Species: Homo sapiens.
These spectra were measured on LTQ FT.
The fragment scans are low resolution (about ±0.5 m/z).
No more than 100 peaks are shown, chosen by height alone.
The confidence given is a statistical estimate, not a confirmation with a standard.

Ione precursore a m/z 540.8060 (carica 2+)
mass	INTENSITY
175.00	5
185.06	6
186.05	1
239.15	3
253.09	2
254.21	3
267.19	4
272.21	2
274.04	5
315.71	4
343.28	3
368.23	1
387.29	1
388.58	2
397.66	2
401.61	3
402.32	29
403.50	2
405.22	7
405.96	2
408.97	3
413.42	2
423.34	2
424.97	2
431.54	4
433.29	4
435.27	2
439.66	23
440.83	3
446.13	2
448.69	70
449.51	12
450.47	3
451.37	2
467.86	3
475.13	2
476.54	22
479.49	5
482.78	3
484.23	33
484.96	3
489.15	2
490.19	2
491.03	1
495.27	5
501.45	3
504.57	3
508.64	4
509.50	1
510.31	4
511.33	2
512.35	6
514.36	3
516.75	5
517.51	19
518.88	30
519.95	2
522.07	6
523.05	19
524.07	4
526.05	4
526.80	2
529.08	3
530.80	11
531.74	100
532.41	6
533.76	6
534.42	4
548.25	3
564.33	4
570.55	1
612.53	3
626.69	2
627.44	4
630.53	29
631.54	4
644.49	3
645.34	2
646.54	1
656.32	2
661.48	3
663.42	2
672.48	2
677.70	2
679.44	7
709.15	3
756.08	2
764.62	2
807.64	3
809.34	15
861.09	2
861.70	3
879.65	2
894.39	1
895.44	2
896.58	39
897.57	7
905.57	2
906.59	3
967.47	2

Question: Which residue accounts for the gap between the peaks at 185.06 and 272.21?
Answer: The spacing of 87.15 matches serine (S), whose residue mass is 87.03.

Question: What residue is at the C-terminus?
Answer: Arginine, written R.

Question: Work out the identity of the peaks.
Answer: 175.00: y1; 185.06: b2; 254.21: b3-H2O; 272.21: b3; 439.66: y7-H2O(2+); 448.69: y7(2+); 484.23: y8(2+); 531.74: prec-H2O(2+); 548.25: b5; 809.34: y6; 896.58: y7; 897.57: y7 M+1; 906.59: b8

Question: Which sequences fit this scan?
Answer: LASYLDK(+15.99)VR, high, 99%

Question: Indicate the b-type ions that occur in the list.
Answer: b2, b3, b5 and b8.